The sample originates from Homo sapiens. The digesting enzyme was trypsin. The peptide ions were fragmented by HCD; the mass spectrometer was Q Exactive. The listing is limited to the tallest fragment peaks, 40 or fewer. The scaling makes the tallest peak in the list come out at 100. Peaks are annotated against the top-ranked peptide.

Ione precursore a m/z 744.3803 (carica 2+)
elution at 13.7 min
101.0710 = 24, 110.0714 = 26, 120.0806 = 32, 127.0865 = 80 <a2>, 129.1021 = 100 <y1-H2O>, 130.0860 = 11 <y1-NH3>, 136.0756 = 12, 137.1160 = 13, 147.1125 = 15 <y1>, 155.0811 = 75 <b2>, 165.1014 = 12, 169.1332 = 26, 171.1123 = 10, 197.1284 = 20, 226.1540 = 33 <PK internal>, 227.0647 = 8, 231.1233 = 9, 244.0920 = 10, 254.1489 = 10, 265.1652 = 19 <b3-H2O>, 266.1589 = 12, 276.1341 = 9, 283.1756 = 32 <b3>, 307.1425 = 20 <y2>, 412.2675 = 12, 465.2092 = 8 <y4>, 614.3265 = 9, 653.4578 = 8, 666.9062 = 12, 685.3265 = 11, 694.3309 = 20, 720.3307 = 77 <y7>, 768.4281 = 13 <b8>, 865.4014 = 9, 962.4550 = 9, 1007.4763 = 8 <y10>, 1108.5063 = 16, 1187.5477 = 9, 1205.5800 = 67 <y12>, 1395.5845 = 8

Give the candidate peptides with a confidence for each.
GPKPTSSLPGTSAC[Carbamidomethyl]K (confidence 99%)